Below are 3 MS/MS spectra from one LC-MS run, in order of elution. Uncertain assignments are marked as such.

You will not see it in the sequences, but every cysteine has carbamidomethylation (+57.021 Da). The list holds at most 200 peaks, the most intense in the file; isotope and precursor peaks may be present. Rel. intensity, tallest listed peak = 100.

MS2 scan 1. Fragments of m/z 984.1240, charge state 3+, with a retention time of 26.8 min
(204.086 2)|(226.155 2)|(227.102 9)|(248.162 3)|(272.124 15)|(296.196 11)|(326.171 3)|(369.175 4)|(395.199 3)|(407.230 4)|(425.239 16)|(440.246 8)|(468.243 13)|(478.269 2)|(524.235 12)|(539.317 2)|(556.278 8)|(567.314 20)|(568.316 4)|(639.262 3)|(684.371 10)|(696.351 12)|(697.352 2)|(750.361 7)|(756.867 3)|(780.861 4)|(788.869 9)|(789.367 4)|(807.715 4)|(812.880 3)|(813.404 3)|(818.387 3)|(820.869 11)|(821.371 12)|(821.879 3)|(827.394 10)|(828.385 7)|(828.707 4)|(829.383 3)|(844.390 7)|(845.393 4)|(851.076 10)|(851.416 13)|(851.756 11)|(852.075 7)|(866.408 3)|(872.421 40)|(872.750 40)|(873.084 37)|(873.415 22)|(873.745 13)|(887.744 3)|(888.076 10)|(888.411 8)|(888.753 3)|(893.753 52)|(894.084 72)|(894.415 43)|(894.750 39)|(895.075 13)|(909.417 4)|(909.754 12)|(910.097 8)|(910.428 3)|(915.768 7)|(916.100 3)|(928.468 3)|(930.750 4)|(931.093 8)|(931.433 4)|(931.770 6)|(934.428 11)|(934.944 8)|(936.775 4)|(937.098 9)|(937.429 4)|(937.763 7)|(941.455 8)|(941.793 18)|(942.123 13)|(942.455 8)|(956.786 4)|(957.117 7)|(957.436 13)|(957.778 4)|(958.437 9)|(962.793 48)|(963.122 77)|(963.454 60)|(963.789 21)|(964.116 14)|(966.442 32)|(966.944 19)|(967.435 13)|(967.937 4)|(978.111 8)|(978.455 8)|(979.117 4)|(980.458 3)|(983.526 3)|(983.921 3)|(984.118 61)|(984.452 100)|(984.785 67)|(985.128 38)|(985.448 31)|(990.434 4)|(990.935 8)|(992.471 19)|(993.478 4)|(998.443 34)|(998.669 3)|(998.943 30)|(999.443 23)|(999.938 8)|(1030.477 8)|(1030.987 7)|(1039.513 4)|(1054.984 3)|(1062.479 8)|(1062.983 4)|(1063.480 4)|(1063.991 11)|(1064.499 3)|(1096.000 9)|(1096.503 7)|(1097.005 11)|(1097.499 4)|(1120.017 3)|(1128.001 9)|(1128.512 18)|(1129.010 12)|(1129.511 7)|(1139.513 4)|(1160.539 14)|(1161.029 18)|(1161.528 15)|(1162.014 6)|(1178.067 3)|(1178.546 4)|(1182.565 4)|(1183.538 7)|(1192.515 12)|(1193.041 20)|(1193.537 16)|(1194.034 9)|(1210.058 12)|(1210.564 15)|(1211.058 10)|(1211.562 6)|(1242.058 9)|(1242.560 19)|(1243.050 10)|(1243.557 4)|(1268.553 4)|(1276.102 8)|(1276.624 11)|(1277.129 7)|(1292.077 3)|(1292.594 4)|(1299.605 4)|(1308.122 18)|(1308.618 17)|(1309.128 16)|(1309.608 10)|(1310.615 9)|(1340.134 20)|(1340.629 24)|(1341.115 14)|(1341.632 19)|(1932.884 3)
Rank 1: AAEPVVEMKPEEPKM(+31.99)EMPQKDEM(+15.99)TK
Certainty: tentative, 45%
Lower-ranked matches: AAEPVVEMKPEEPKMEM(+31.99)PQKDEM(+15.99)TK [tentative, 45%]
Same sequence; the site is what is uncertain.
Species: Nasonia vitripennis
Measured neutral mass: 2949.350 Da
Fragment assignments (best match):
| m/z | ion |
|---|---|
| 248.162 | y2 |
| 272.124 | b3 |
| 296.196 | PVV internal |
| 326.171 | EPV internal |
| 369.175 | b4 |
| 395.199 | y3 |
| 425.239 | EPVV internal |
| 440.246 | a5 |
| 468.243 | b5 |
| 524.235 | y4 |
| 539.317 | a6 |
| 556.278 | PVVEM internal |
| 567.314 | b6 |
| 568.316 | b6 M+1 |
| 639.262 | y5 |
| 684.371 | PVVEMK internal |
| 696.351 | b7 |
| 697.352 | b7 M+1 |
| 788.869 | y13-64^2 |
| 789.367 | y13-64^2 M+1 |
| 820.869 | y13^2 |
| 821.371 | y13^2 M+1 |
| 821.879 | y13^2 M+2 |
| 827.394 | b8 |
| 893.753 | y22^3 |
| 894.084 | y22^3 M+1 |
| 894.415 | y22^3 M+2 |
| 894.750 | y22^3 M+3 |
| 928.468 | y8-64 |
| 962.793 | precursor-64^3 |
| 963.122 | precursor-64^3 M+1 |
| 963.454 | precursor-64^3 M+2 |
| 963.789 | precursor-64^3 M+3 |
| 966.442 | y16-64^2 |
| 966.944 | y16-64^2 M+1 |
| 978.111 | precursor-18^3 |
| 984.118 | precursor^3 |
| 984.452 | precursor^3 M+1 |
| 984.785 | precursor^3 M+2 |
| 985.128 | precursor^3 M+3 |
| 992.471 | y8 |
| 993.478 | y8 M+1 |
| 998.443 | y16^2 |
| 998.943 | y16^2 M+1 |
| 999.443 | y16^2 M+2 |
| 999.938 | y16^2 M+3 |
| 1062.479 | y17^2 |
| 1062.983 | y17^2 M+1 |
| 1063.480 | y17^2 M+2 |
| 1096.000 | y18-64^2 |
| 1096.503 | y18-64^2 M+1 |
| 1097.005 | y18-64^2 M+2 |
| 1097.499 | y18-64^2 M+3 |
| 1128.001 | y18^2 |
| 1128.512 | y18^2 M+1 |
| 1129.010 | y18^2 M+2 |
| 1129.511 | y18^2 M+3 |
| 1183.538 | y19-18^2 |
| 1192.515 | y19^2 |
| 1210.058 | y20-64^2 |
| 1210.564 | y20-64^2 M+1 |
| 1211.058 | y20-64^2 M+2 |
| 1211.562 | y20-64^2 M+3 |
| 1242.058 | y20^2 |
| 1242.560 | y20^2 M+1 |
| 1292.594 | b12-18 |
| 1308.122 | y22-64^2 |
| 1308.618 | y22-64^2 M+1 |
| 1309.128 | y22-64^2 M+2 |
| 1340.134 | y22^2 |
| 1340.629 | y22^2 M+1 |

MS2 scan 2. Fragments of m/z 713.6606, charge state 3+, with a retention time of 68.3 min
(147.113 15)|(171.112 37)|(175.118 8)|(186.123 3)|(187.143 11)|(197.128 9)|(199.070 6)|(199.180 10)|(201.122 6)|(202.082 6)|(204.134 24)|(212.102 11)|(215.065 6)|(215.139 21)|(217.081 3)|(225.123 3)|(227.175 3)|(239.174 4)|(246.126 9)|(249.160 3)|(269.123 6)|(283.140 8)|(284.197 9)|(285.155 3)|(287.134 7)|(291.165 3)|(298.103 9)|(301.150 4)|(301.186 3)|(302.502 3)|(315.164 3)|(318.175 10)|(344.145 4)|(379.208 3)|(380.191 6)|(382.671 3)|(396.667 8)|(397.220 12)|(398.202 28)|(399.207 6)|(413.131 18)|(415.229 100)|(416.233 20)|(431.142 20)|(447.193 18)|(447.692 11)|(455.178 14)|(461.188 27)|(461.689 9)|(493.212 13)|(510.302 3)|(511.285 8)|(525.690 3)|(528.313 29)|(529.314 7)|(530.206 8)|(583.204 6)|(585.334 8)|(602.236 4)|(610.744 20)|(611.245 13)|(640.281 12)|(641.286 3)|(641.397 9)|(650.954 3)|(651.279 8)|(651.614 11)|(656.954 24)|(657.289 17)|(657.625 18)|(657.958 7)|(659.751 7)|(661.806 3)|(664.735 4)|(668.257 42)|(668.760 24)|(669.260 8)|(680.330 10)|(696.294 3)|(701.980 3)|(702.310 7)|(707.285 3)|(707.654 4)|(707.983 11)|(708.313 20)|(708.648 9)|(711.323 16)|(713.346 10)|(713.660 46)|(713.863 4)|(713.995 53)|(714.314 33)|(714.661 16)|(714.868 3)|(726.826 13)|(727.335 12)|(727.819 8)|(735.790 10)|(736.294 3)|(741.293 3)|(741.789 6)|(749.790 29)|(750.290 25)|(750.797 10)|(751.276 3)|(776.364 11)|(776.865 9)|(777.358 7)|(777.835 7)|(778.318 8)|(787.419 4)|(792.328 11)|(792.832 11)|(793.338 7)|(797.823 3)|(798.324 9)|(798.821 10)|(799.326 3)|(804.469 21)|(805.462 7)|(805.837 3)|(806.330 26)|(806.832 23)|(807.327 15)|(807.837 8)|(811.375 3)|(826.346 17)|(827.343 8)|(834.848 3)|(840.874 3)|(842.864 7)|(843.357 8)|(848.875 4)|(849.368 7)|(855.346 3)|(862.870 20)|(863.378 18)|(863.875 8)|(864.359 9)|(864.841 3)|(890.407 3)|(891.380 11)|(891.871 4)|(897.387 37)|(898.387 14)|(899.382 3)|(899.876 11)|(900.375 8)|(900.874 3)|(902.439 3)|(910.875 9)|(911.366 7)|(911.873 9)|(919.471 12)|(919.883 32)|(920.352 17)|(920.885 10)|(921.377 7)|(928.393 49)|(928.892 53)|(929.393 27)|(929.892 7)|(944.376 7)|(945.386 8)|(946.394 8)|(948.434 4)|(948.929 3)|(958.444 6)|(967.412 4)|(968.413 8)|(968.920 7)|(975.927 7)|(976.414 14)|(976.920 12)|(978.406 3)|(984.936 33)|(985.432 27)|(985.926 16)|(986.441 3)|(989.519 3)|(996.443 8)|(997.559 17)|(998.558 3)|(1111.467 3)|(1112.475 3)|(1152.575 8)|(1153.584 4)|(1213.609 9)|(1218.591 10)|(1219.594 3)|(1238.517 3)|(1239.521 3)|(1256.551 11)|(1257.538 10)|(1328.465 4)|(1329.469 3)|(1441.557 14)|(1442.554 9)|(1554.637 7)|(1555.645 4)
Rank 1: GLLGNANNEPSDDYILPNGK and a calcium ion in place of two protons (+37.947 Da), position not fixed by the fragments
Certainty: good, 90%
Lower-ranked matches: none found
Species: Nasonia vitripennis
Measured neutral mass: 2137.960 Da
Fragment assignments:
| m/z | ion |
|---|---|
| 147.113 | y1 |
| 171.112 | b2 |
| 186.123 | y2-18 |
| 204.134 | y2 |
| 269.123 | PNG internal |
| 284.197 | b3 |
| 285.155 | LGN internal |
| 301.150 | y3-17 |
| 318.175 | y3 |
| 397.220 | y4-18 |
| 398.202 | y4-17 |
| 399.207 | y4-17 M+1 |
| 415.229 | y4 |
| 416.233 | y4 M+1 |
| 511.285 | y5-17 |
| 528.313 | y5 |
| 529.314 | y5 M+1 |
| 641.397 | y6 |
| 656.954 | y18^3 |
| 657.289 | y18^3 M+1 |
| 657.625 | y18^3 M+2 |
| 657.958 | y18^3 M+3 |
| 707.654 | precursor-18^3 |
| 707.983 | precursor-17^3 |
| 708.313 | precursor-17^3 M+1 |
| 708.648 | precursor-17^3 M+2 |
| 713.660 | precursor^3 |
| 713.995 | precursor^3 M+1 |
| 798.324 | y14-18^2 |
| 798.821 | y14-17^2 |
| 799.326 | y14-17^2 M+1 |
| 804.469 | y7 |
| 842.864 | y15^2 |
| 891.380 | y16-17^2 |
| 899.876 | y16^2 |
| 900.375 | y16^2 M+1 |
| 900.874 | y16^2 M+2 |
| 919.883 | y17-17^2 |
| 928.393 | y17^2 |
| 928.892 | y17^2 M+1 |
| 929.393 | y17^2 M+2 |
| 929.892 | y17^2 M+3 |
| 975.927 | y18-18^2 |
| 976.414 | y18-17^2 |
| 976.920 | y18-17^2 M+1 |
| 984.936 | y18^2 |
| 985.432 | y18^2 M+1 |
| 985.926 | y18^2 M+2 |
| 1218.591 | y11 |
| 1219.594 | y11 M+1 |

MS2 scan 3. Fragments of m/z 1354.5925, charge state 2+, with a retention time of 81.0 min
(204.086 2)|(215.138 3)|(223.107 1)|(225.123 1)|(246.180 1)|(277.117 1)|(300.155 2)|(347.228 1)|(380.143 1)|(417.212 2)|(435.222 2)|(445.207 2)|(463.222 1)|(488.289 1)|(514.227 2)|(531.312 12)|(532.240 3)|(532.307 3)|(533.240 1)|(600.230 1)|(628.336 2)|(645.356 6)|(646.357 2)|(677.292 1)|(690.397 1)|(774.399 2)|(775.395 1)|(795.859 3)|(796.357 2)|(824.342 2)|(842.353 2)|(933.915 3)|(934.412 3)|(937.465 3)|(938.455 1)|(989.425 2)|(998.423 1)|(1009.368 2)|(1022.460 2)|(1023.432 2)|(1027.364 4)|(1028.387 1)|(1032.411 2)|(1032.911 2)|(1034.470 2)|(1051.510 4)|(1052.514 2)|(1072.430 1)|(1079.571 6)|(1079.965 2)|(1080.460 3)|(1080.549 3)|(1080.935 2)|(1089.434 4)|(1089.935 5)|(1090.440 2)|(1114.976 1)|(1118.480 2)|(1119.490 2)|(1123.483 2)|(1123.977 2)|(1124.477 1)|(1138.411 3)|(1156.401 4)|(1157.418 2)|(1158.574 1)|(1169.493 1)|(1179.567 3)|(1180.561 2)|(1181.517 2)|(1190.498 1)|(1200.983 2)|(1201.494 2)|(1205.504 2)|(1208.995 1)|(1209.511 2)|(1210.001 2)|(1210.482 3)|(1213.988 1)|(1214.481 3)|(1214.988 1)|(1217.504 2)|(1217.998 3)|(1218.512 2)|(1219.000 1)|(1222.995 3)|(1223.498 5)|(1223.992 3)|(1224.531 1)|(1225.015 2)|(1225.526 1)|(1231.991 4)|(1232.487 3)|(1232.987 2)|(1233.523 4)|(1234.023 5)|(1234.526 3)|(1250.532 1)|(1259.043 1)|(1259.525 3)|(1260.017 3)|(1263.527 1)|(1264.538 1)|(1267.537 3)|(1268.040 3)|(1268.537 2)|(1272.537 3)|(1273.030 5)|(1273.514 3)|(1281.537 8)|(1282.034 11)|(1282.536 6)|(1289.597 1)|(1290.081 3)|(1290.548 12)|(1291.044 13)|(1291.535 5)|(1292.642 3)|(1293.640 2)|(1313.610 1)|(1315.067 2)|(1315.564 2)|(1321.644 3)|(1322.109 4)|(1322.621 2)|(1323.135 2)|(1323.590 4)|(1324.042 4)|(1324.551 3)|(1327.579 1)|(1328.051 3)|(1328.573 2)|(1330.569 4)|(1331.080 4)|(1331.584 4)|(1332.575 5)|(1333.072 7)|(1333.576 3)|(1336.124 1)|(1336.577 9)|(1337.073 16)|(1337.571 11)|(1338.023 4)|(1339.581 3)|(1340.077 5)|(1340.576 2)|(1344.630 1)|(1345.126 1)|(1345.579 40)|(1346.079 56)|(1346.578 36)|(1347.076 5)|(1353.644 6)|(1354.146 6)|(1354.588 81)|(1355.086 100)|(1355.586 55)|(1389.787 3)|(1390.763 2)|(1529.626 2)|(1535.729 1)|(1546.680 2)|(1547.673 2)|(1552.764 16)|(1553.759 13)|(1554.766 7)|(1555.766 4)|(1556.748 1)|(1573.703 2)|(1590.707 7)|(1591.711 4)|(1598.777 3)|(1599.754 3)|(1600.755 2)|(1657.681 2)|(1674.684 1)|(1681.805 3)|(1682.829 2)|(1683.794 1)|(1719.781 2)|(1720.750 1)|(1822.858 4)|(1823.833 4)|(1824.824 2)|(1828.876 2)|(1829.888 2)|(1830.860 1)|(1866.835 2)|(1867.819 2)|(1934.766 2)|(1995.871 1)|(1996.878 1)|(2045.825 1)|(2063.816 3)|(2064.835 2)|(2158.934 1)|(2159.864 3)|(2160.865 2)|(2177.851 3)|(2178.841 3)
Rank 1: EIGYSYEFEPYLQNYENPSTVK plus a calcium ion in place of two protons (+37.947 Da), site not determined
Certainty: good, 90%
Lower-ranked matches: none found
Species: Nasonia vitripennis
Measured neutral mass: 2707.170 Da
Fragment assignments:
| m/z | ion |
|---|---|
| 215.138 | a2 |
| 225.123 | b2-18 |
| 246.180 | y2 |
| 277.117 | EF internal |
| 300.155 | b3 |
| 347.228 | y3 |
| 380.143 | SYE internal |
| 435.222 | a4 |
| 445.207 | b4-18 |
| 463.222 | b4 |
| 531.312 | y5 |
| 532.240 | b5-18 |
| 533.240 | b5-18 M+1 |
| 628.336 | y6-17 |
| 645.356 | y6 |
| 646.357 | y6 M+1 |
| 774.399 | y7 |
| 824.342 | b7-18 |
| 842.353 | b7 |
| 933.915 | y15^2 |
| 934.412 | y15^2 M+1 |
| 937.465 | y8 |
| 989.425 | b8 |
| 998.423 | y16^2 |
| 1034.470 | y9-17 |
| 1051.510 | y9 |
| 1052.514 | y9 M+1 |
| 1079.965 | y17^2 |
| 1080.460 | y17^2 M+1 |
| 1114.976 | y18-17^2 |
| 1123.483 | y18^2 |
| 1123.977 | y18^2 M+1 |
| 1124.477 | y18^2 M+2 |
| 1138.411 | b9-18 |
| 1156.401 | b9 |
| 1179.567 | y10 |
| 1180.561 | y10 M+1 |
| 1224.531 | y20-18^2 |
| 1225.015 | y20-17^2 |
| 1225.526 | y20-17^2 M+1 |
| 1233.523 | y20^2 |
| 1234.023 | y20^2 M+1 |
| 1234.526 | y20^2 M+2 |
| 1281.537 | y21-17^2 |
| 1282.034 | y21-17^2 M+1 |
| 1282.536 | y21-17^2 M+2 |
| 1290.081 | y21^2 |
| 1292.642 | y11 |
| 1293.640 | y11 M+1 |
| 1345.579 | precursor-18^2 |
| 1346.079 | precursor-18^2 M+1 |
| 1346.578 | precursor-18^2 M+2 |
| 1347.076 | precursor-18^2 M+3 |
| 1354.588 | precursor^2 |
| 1355.086 | precursor^2 M+1 |
| 1355.586 | precursor^2 M+2 |
| 1529.626 | b12 |
| 1535.729 | y13-17 |
| 1552.764 | y13 |
| 1553.759 | y13 M+1 |
| 1554.766 | y13 M+2 |
| 1555.766 | y13 M+3 |
| 1657.681 | b13 |
| 1719.781 | y14 |
| 1866.835 | y15 |
| 1934.766 | b15 |
| 1995.871 | y16 |
| 1996.878 | y16 M+1 |
| 2045.825 | b16-18 |
| 2063.816 | b16 |
| 2064.835 | b16 M+1 |
| 2158.934 | y17 |
| 2159.864 | b17-18 |
| 2160.865 | b17-18 M+1 |
| 2177.851 | b17 |
| 2178.841 | b17 M+1 |

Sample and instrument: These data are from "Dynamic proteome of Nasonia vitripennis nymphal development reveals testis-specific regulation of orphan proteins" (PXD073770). Organism: Nasonia vitripennis. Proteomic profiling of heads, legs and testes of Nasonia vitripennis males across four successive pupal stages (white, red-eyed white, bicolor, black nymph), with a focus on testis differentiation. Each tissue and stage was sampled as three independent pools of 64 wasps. The proteins had been digested by trypsin. Instrument: Q Exactive HF.